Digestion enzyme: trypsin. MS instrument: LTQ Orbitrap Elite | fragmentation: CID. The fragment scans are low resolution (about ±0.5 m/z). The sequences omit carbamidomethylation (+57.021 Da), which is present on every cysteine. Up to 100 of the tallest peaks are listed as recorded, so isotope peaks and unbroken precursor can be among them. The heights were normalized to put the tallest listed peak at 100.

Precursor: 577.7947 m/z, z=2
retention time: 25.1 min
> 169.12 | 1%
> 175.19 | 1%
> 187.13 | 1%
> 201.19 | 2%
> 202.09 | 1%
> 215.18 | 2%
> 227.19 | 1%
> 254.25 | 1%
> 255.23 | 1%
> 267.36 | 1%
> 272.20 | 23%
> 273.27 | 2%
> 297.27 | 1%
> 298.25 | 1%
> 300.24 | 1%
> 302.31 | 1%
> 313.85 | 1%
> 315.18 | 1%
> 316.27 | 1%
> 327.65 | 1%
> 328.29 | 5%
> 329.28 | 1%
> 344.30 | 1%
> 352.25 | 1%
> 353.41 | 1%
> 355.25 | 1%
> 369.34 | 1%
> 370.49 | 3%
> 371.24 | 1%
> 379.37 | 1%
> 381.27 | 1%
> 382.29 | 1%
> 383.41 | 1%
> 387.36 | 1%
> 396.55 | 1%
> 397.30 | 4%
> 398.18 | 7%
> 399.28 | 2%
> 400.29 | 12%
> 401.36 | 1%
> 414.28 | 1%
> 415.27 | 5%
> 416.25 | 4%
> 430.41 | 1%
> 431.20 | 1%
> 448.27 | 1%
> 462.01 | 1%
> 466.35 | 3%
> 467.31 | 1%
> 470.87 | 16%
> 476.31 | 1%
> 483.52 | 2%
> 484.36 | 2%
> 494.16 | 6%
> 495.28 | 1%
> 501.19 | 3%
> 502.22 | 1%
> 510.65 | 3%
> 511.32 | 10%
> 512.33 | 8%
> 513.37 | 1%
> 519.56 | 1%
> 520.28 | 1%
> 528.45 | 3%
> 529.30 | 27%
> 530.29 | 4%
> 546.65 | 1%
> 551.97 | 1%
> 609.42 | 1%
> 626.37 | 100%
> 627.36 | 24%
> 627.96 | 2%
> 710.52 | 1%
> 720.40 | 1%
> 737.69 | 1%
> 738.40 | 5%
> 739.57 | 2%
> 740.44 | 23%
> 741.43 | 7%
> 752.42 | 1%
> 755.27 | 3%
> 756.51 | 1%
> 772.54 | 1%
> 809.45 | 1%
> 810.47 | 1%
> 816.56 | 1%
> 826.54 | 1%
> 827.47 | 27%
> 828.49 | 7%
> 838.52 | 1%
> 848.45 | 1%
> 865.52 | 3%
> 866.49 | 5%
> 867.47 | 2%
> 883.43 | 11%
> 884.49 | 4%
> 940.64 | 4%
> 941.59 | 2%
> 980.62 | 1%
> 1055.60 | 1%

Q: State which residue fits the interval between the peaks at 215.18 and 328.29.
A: The separation is 113.11, consistent with leucine or isoleucine (L/I) at residue mass 113.08.

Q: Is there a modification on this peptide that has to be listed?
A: No.

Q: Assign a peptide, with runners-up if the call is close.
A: VDISNPEQPR 0.99

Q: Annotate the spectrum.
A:
272.20	y2
400.29	y3
626.37	y5
740.44	y6
827.47	y7
940.64	y8
470.87	y8^2
528.45	y9^2
215.18	b2
328.29	b3
415.27	b4
755.27	b7
883.43	b8
397.30	b4-H2O
738.40	b7-NH3
865.52	b8-H2O
866.49	b8-NH3
511.32	b5-H2O or y4-H2O
529.30	y4 or b5
401.36	y3 iso1
627.36	y5 iso1
739.57	b7-NH3 iso1
741.43	y6 iso1
828.49	y7 iso1
867.47	b8-NH3 iso1
884.49	b8 iso1
941.59	y8 iso1

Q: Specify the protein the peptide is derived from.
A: Lipoprotein (MXAN_6577, Q1CY24, Myxococcus xanthus), residues 318 to 327.

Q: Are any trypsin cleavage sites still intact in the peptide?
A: None present.

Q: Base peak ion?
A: Assignment for m/z 626.37: y5, i.e. the last 5 residues (PEQPR), charge 1+.

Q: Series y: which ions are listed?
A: y2, y3, y5, y6, y7, y8 and y9.